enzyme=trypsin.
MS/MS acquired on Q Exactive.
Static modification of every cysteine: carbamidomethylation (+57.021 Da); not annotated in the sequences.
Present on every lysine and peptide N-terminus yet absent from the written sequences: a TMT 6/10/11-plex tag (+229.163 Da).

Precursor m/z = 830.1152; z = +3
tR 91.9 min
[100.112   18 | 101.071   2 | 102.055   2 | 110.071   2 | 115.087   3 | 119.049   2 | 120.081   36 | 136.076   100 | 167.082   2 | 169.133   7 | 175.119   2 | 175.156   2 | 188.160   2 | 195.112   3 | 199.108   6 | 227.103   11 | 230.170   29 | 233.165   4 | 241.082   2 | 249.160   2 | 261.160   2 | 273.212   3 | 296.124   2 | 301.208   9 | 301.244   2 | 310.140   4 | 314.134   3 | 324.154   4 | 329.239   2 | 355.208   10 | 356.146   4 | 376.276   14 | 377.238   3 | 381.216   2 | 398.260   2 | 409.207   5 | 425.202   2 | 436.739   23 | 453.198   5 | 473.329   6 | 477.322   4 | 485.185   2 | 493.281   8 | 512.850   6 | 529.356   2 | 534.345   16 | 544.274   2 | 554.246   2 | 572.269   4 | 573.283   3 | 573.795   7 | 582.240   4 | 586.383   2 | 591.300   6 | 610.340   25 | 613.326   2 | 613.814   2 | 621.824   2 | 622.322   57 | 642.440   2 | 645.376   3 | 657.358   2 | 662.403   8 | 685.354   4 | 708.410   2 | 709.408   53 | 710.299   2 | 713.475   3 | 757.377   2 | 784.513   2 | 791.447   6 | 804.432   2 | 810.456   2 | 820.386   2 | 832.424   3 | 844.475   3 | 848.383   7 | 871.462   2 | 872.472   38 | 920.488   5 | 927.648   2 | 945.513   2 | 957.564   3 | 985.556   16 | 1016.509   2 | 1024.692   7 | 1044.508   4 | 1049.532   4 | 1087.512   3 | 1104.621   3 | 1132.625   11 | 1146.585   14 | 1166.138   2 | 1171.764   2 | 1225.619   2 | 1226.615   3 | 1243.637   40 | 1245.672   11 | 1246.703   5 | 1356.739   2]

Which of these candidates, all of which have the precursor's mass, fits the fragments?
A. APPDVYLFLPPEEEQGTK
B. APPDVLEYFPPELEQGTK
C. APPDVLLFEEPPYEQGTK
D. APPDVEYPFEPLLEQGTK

It's A: APPDVYLFLPPEEEQGTK.

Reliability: firm
Fragment assignments: {"101.071": "immonium Q", "102.055": "immonium E", "120.081": "immonium F", "136.076": "immonium Y", "195.112": "internal PP", "199.108": "internal PE-CO", "227.103": "internal PE", "230.170": "cleaved tag", "233.165": "internal LF-CO", "261.160": "internal LF", "273.212": "a1", "301.208": "b1", "310.140": "internal PPD", "324.154": "internal PPE", "356.146": "internal PEE", "376.276": "y1", "398.260": "b2", "409.207": "internal PPDV", "453.198": "internal PPEE", "477.322": "y2", "485.185": "internal PEEE", "534.345": "y3", "572.269": "internal PPDVY", "573.795": "y8^2", "582.240": "internal PPEEE", "610.340": "b4", "613.814": "y9-NH3^2", "622.322": "y9^2", "645.376": "y4-NH3", "662.403": "y4", "685.354": "internal PPDVYL", "709.408": "b5", "710.299": "internal PPEEEQ", "791.447": "y5", "844.475": "a6", "872.472": "b6", "920.488": "y6", "957.564": "a7", "985.556": "b7", "1049.532": "y7", "1132.625": "b8", "1146.585": "y8", "1225.619": "y9-H2O", "1226.615": "y9-NH3", "1243.637": "y9"}